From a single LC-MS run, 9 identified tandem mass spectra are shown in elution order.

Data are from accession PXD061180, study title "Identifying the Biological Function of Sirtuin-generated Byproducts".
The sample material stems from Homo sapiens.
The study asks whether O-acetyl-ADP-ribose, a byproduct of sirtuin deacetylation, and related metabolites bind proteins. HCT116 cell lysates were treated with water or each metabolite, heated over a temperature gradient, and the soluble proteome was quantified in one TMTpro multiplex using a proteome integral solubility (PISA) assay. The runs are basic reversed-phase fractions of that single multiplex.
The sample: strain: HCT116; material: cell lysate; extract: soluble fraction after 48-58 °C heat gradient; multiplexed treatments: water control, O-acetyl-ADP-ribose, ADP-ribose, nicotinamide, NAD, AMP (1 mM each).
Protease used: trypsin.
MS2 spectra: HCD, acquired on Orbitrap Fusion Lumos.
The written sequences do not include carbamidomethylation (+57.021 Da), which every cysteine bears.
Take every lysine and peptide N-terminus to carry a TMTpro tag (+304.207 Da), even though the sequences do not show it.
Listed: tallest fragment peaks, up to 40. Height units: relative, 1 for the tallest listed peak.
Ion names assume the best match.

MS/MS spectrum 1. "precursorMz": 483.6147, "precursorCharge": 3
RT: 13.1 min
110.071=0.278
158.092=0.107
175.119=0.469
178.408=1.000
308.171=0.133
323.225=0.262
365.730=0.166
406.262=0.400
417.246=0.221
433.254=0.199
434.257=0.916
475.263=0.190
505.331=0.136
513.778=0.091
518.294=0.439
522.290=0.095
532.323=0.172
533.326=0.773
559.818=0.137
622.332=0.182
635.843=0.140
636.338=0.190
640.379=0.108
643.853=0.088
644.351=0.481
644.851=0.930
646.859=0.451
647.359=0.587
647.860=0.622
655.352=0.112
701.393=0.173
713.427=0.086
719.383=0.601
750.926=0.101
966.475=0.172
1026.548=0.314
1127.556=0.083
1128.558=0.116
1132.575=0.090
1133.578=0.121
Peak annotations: 719.383 (y7) | 175.119 (y1) | 406.262 (b1) | 1026.548 (y10-NH3) | 475.263 (y5) | 622.332 (y6) | 365.730 (b4²⁺) | 559.818 (b8²⁺) | 158.092 (y1-NH3) | 522.290 (y10²⁺) | 513.778 (y10-NH3²⁺) | 713.427 (b4-NH3)
Proposed sequence: TPARPFGSVGR [99%]
Mass error: +0.2 ppm | Neutral mass: 1447.822 Da | Residues whose order the peaks leave open: P2-R4, G7-S8, V9-G10

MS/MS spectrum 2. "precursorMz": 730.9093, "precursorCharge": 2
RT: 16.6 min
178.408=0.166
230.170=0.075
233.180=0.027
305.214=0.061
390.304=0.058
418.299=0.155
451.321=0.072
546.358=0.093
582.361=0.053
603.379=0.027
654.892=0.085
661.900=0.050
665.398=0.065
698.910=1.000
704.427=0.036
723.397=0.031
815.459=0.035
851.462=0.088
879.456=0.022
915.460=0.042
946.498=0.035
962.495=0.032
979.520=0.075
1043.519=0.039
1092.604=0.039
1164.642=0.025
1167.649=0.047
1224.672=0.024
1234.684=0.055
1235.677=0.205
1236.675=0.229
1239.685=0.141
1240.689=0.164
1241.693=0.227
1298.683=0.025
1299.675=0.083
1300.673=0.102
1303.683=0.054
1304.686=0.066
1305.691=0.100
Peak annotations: 698.910 (p-CH4SO²⁺) | 418.299 (b1) | 546.358 (b2) | 851.462 (a5) | 979.520 (y6-CH4SO) | 451.321 (y1) | 665.398 (y3-CH4SO) | 305.214 (tag ion) | 390.304 (a1) | 582.361 (y2) | 915.460 (y5) | 1043.519 (y6) | 815.459 (b5-CH4SO) | 946.498 (b6-CH4SO) | 603.379 (b3) | 879.456 (b5)
Proposed sequence: LQGEM[+15.9949]MK [90%]
Mass error: +1.1 ppm | Neutral mass: 1459.804 Da | Residues whose order the peaks leave open: E4-M5

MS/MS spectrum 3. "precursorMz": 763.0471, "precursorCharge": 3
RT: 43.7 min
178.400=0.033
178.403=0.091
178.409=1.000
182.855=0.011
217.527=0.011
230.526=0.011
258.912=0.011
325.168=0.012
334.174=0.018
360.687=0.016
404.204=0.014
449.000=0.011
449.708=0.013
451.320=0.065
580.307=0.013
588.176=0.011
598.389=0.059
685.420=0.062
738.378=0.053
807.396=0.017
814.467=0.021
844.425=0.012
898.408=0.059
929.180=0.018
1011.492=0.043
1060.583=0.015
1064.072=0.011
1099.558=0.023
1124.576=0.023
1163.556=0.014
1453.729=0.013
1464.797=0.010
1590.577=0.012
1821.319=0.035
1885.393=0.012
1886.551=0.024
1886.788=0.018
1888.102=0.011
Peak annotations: 451.320 (y1) | 685.420 (y3) | 598.389 (y2) | 898.408 (b5) | 738.378 (b4) | 1011.492 (b6) | 1099.558 (y7-CH4SO) | 1124.576 (b7) | 814.467 (y4) | 1060.583 (b7-CH4SO) | 1163.556 (y7) | 580.307 (b2)
Proposed sequence: M[+15.9949]QSACLLSDM[+15.9949]ESFK [99%]
Mass error: +0.2 ppm | Neutral mass: 2286.119 Da | Residues whose order the peaks leave open: M1-Q2, S3-A4, S8-M10

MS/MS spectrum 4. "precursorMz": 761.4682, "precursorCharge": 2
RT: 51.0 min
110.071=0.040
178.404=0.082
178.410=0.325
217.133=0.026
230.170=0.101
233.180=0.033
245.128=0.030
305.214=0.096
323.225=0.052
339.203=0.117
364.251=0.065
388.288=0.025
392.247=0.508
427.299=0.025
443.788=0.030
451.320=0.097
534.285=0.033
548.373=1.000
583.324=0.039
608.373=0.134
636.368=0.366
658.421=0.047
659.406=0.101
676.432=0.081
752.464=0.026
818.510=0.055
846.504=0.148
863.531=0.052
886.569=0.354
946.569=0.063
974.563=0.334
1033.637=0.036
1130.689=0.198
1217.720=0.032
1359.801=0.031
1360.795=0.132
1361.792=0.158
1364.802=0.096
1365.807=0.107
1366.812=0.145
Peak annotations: 548.373 (y2) | 392.247 (b1) | 636.368 (b3) | 886.569 (y5) | 974.563 (b6) | 1130.689 (y7) | 846.504 (b5) | 608.373 (a3) | 339.203 (internal-PLQ) | 659.406 (y3-NH3) | 451.320 (y1) | 305.214 (tag ion) | 676.432 (y3) | 364.251 (a1) | 946.569 (a6) | 818.510 (a5) | 658.421 (y3-H2O) | 583.324 (internal-PFPLQ) | 1033.637 (y6) | 443.788 (y5²⁺) | 245.128 (internal-PF) | 217.133 (internal-PF-CO) | 752.464 (p-H2O²⁺)
Proposed sequence: SPFPLQPK [99%]
Mass error: +0.4 ppm | Neutral mass: 1520.922 Da | Residues whose order the peaks leave open: P4-L5

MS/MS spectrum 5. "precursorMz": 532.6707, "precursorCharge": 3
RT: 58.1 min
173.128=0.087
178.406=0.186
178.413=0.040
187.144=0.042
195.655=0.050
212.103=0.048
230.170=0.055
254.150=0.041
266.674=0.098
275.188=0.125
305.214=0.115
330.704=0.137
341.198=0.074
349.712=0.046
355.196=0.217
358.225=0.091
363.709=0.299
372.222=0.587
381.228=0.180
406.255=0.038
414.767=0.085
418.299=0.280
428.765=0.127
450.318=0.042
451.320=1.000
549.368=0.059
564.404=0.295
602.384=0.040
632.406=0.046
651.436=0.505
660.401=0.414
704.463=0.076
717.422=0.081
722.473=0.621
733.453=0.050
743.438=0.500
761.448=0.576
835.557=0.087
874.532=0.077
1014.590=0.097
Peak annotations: 451.320 (y1) | 722.473 (y4) | 761.448 (b4) | 651.436 (y3) | 743.438 (b4-H2O) | 660.401 (b3) | 564.404 (y2) | 418.299 (b1) | 305.214 (tag ion) | 1014.590 (b7-H2O) | 835.557 (y5) | 874.532 (b5) | 704.463 (y4-H2O) | 733.453 (a4) | 632.406 (a3)
Proposed sequence: LNQTIASLK [99%]
Mass error: -0.0 ppm | Neutral mass: 1594.990 Da | Residues whose order the peaks leave open: N2-Q3

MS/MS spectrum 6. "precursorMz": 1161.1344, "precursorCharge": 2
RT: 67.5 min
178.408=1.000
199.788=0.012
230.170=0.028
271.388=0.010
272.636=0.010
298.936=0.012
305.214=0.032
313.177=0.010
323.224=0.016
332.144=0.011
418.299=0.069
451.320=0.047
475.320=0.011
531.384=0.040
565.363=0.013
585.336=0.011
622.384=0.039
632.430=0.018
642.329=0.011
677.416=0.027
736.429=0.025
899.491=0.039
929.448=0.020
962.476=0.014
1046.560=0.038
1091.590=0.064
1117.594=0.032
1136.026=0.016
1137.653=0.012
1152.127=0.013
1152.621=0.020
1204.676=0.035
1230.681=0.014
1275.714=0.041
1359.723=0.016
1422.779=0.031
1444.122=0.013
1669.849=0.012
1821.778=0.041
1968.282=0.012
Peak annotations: 418.299 (b1) | 1091.590 (b7) | 451.320 (y1) | 1275.714 (b9) | 531.384 (b2) | 899.491 (y5) | 622.384 (y3) | 1046.560 (y6) | 1204.676 (b8) | 1117.594 (y7) | 305.214 (tag ion) | 1422.779 (b10) | 736.429 (y4) | 1152.621 (p-NH3²⁺) | 632.430 (b3) | 1359.723 (y9) | 1230.681 (y8) | 565.363 (y2) | 1152.127 (p-H2O²⁺)
Proposed sequence: LITNSEEIAFYNGNK [99%]
Mass error: -0.8 ppm | Neutral mass: 2320.254 Da | Residues whose order the peaks leave open: N4-E6

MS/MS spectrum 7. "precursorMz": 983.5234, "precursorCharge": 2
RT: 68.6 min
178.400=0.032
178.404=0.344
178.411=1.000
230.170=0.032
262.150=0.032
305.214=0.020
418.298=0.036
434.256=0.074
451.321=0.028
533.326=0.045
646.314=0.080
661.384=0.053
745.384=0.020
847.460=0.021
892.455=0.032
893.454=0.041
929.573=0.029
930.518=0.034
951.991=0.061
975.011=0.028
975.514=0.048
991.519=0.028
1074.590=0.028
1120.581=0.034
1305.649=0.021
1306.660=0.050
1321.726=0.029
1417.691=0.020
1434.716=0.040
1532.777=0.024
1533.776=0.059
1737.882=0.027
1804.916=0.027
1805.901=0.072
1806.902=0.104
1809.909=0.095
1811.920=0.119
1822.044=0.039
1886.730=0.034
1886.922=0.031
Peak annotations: 646.314 (y6) | 434.256 (b1) | 661.384 (b3) | 975.514 (b5) | 533.326 (b2) | 262.150 (y2) | 892.455 (y8) | 975.011 (p-NH3²⁺) | 991.519 (y9) | 1074.590 (b6) | 1532.777 (y13) | 847.460 (b4) | 1305.649 (y11) | 745.384 (y7) | 305.214 (tag ion)
Proposed sequence: EVQWQVFVPSAESR [99%]
Mass error: +2.1 ppm | Neutral mass: 1965.032 Da | Residues whose order the peaks leave open: P9-E12, S13-R14

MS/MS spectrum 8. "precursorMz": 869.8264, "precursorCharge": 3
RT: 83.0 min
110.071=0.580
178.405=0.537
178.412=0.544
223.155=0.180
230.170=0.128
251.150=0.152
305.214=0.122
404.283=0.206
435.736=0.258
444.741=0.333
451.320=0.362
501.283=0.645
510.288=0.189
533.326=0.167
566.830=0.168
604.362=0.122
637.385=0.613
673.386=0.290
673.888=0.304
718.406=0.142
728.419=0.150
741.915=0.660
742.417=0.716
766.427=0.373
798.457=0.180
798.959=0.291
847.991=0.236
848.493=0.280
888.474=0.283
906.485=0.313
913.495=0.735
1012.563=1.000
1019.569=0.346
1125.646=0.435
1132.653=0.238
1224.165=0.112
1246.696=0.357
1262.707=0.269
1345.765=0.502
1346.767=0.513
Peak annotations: 1012.563 (y6) | 913.495 (y5) | 742.417 (b11²⁺ 13C) | 741.915 (b11²⁺) | 637.385 (y3) | 110.071 (imm H) | 1346.767 (b10 13C) | 1345.765 (b10) | 1125.646 (y7) | 766.427 (y4) | 451.320 (y1) | 1246.696 (b9) | 1019.569 (b7) | 906.485 (b6) | 798.959 (b12²⁺ 13C) | 888.474 (b6-H2O) | 848.493 (b13²⁺ 13C) | 1262.707 (y8) | 1132.653 (b8) | 847.991 (b13²⁺) | 404.283 (b1) | 223.155 (internal-HI-CO) | 798.457 (b12²⁺) | 533.326 (b2) | 251.150 (internal-HI) | 718.406 (b4) | 604.362 (b3) | 305.214 (tag ion)
Proposed sequence: VEANSTLLNVHIVFEGEK [99%]
Mass error: +0.3 ppm | Neutral mass: 2606.457 Da | Residues whose order the peaks leave open: S5-T6, G16-E17

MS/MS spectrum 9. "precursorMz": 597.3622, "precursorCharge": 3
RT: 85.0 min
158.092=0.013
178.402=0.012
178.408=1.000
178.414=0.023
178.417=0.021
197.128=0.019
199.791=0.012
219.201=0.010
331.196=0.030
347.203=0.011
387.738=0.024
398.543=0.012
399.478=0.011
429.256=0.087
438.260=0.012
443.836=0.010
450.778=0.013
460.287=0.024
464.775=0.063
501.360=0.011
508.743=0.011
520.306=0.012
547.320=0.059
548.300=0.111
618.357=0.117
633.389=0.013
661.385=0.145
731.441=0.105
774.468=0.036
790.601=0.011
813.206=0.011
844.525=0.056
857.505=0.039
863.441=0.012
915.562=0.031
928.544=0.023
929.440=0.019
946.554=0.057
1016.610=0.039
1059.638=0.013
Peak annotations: 661.385 (b3) | 618.357 (y6) | 548.300 (b2) | 731.441 (y7) | 547.320 (y5) | 946.554 (b6) | 844.525 (y8) | 857.505 (b5-H2O) | 1016.610 (y10) | 774.468 (b4) | 915.562 (y9) | 460.287 (y4) | 928.544 (b6-H2O) | 1059.638 (b7) | 633.389 (a3) | 158.092 (y1-NH3) | 520.306 (a2) | 347.203 (y3)
Proposed sequence: NEILTAILASLTAR [99%]
Mass error: +0.8 ppm | Neutral mass: 1789.065 Da | Residues whose order the peaks leave open: N1-E2, T12-R14